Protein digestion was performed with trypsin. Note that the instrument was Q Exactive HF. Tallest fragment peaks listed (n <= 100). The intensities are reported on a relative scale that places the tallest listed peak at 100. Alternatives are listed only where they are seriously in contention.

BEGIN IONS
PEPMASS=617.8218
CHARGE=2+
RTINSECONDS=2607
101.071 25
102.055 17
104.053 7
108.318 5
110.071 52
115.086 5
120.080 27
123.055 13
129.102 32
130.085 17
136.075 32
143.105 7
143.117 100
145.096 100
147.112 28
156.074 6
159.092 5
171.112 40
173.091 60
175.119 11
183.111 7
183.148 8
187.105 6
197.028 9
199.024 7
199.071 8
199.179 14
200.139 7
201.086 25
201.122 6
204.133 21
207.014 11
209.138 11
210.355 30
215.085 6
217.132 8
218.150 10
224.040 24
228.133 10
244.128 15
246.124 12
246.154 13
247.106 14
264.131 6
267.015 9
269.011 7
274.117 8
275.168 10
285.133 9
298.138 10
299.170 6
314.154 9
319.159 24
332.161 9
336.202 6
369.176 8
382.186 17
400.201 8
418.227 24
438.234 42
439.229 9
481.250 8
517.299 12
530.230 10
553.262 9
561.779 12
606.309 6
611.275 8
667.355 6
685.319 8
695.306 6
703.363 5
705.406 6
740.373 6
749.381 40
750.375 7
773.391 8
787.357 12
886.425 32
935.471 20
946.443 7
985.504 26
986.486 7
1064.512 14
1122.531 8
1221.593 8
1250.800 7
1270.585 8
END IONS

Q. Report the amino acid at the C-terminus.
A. K = lysine.

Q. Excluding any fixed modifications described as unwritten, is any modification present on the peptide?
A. None to report.

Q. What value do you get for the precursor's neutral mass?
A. Computed: 1233.629 Da. Method: (m/z − 1.00728) × 2.

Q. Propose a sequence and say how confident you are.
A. GIESVMTVVDGK
Est. probability: 99%

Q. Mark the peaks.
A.
m/z 143.117: a2
m/z 749.381: y7
m/z 171.112: b2
m/z 129.102: y1-H2O
m/z 147.112: y1
m/z 319.159: y3
m/z 418.227: y4
m/z 204.133: y2
m/z 102.055: Imm-E
m/z 130.085: y1-NH3
m/z 517.299: y5
m/z 314.154: VMT-H2O internal
m/z 332.161: VMT internal
m/z 369.176: b4-H2O
m/z 104.053: Imm-M
m/z 187.105: y2-NH3
Further peaks fit a co-eluting peptide: TAAELPFHVVAYDYGAK [z=3] - b2 173.091, y2 218.150, b3 244.128, y3 275.168, y4 438.234, y5 553.262, y7 787.357, y8 886.425